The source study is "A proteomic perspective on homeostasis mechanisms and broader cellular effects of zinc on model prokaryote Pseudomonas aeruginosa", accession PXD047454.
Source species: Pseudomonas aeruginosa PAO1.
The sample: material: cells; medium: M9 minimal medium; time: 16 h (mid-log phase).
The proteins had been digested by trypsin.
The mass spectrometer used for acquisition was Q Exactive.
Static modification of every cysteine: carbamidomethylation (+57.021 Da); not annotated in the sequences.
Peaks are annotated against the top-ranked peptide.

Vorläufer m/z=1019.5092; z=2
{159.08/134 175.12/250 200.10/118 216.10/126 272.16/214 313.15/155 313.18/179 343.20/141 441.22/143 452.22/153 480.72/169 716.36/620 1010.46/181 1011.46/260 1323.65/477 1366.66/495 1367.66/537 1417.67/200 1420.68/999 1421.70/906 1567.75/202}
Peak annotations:
ion	m/z
y1+ +R	175.12
y3+ +YN	452.22
y12+	1323.65
y13+ +P	1420.68
b2+ +SA	159.08
b3+ +I	272.16
b4+ +A	343.20
internal IAQ	313.18
Match: SAIAQFPGTVDSILADYNR 0.90
Modified residues: none | Formula: C90H140N24O30 | Monoisotopic mass: 2037.0167 Da | Mass error: -6.3 ppm | Source protein: RNA polymerase sigma factor RpoD (rpoD, P26480) | Position in protein: 134-152 | Taxon: Pseudomonas aeruginosa | Observed mass: 2037.004 Da